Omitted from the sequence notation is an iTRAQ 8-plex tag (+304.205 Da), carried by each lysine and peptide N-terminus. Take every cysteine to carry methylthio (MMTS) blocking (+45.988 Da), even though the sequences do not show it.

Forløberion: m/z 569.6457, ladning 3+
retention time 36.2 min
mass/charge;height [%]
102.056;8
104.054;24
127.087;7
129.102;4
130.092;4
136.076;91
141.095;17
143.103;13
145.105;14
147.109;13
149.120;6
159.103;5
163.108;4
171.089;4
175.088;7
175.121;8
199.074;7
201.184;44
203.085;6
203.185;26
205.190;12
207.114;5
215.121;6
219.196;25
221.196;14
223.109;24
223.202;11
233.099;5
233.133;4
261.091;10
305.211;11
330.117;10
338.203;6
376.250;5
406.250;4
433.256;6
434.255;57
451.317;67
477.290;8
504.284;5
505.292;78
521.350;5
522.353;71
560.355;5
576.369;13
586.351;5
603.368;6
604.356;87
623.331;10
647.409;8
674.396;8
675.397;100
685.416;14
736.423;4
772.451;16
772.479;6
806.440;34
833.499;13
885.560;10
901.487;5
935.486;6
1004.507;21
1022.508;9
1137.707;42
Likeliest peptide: EAVAMESYAK
Assignment confidence: 99%
PTMs: only the fixed ones | Chemical formula: C61[13C]14H123N17[15N]2O23S | Theoretical neutral mass: 1705.9170 Da | Explained intensity: 63% | Bond coverage: 9 of 9 | Species: Homo sapiens | Neutral mass: 1705.915 Da | Stretches of unproven order: none
Explained peaks: 102.056 is imm. E, 104.054 is imm. M, 136.076 is imm. Y, 175.088 is internal-AM-CO, 203.085 is internal-AM, 261.091 is internal-ME, 305.211 is tag ion, 434.255 is b1, 451.317 is y1, 477.290 is a2, 505.292 is b2, 522.353 is y2, 576.369 is a3, 586.351 is b3-H2O, 604.356 is b3, 675.397 is b4, 685.416 is y3, 772.451 is y4, 806.440 is b5, 901.487 is y5, 935.486 is b6, 1004.507 is b7-H2O, 1022.508 is b7

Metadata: The specimen is from Homo sapiens. Experimental condition: strain: Calu-3; material: cells. Digestion of the proteins employed trypsin. Source instrument: TripleTOF 5600.